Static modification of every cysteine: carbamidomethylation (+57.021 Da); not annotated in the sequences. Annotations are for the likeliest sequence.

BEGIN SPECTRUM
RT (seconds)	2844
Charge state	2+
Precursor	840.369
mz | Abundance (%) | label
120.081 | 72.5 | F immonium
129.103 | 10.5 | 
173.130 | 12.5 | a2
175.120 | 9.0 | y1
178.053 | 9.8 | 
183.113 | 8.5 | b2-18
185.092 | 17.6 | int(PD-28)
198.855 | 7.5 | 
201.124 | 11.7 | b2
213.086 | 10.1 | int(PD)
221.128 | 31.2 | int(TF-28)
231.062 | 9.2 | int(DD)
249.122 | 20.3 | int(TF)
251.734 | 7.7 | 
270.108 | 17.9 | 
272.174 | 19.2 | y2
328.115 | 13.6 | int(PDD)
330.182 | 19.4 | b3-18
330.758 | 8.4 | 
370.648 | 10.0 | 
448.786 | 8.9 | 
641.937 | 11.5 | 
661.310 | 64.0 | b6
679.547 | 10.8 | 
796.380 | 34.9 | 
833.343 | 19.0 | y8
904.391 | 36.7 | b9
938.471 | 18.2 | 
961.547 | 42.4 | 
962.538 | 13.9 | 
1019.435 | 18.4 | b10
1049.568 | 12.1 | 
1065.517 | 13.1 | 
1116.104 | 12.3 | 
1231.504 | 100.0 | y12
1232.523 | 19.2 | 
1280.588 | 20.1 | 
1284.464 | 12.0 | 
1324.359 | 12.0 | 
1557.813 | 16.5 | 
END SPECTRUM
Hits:
- VTFTPDDAGDGCATPR, 99%
Modified residues: only the fixed ones | Share of listed intensity explained: 60% | Backbone bonds with an ion: 8 of 15 | Species: Trypanosoma brucei | Measured neutral mass: 1678.723 Da

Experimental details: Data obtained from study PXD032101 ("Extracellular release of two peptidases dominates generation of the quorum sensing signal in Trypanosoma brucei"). The sample analysed here came from Trypanosoma brucei. Experimental condition: material: culture supernatant (released proteins); medium: Creek's Minimal Medium without serum; time: stumpy form; extract: acetone-precipitated protein, in-gel trypsin digest. The sample was digested using trypsin. The measurements were made on Q Exactive.